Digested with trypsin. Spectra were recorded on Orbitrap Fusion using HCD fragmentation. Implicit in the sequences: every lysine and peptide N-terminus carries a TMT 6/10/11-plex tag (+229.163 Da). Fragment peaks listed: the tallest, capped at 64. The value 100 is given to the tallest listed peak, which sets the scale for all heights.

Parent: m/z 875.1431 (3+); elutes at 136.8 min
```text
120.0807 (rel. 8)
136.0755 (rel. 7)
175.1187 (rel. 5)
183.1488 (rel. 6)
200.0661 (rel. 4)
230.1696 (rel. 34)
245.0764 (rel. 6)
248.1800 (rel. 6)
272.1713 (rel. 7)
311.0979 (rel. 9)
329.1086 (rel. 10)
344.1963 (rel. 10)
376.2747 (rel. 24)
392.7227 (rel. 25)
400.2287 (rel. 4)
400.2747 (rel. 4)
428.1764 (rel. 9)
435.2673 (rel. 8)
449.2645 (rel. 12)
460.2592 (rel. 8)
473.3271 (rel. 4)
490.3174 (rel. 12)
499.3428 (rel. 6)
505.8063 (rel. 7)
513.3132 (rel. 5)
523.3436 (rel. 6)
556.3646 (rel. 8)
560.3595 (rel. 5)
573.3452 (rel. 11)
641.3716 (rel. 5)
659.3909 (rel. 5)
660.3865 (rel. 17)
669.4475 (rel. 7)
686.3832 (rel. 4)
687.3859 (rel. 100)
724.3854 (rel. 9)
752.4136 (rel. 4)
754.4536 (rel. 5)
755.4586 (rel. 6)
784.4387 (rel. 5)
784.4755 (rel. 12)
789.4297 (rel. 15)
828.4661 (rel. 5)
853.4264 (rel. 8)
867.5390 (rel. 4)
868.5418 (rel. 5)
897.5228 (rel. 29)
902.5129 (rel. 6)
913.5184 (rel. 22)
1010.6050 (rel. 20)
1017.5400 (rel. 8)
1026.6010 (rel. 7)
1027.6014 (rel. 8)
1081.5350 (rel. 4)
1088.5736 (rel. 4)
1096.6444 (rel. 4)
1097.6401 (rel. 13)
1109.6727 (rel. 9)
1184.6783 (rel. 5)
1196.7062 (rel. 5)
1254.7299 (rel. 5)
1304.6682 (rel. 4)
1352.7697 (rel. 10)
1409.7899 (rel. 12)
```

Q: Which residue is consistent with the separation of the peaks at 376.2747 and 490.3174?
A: Here the gap is 114.0427, a match for asparagine (N) with its residue mass of 114.0429.

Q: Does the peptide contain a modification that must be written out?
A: Yes. Present: oxidation on M17.

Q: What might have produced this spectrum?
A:
* ETLNPLLVFTNADIESM[Oxidation]NK, probability 99%

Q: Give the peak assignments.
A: 120.0807 [Imm-F], 230.1696 [whole tag], 376.2747 [y1+], 460.2592 [b2+], 490.3174 [y2+], 573.3452 [b3+], 659.3909 [a4+], 660.3865 [y4-CH4SO+], 687.3859 [b4+], 724.3854 [y4+], 784.4387 [b5+], 789.4297 [y5-CH4SO+], 853.4264 [y5+], 897.5228 [b6+], 902.5129 [y6-CH4SO+], 1010.6050 [b7+], 1017.5400 [y7-CH4SO+], 1081.5350 [y7+], 1088.5736 [y8-CH4SO+], 1109.6727 [b8+]

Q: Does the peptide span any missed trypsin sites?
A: Zero missed sites.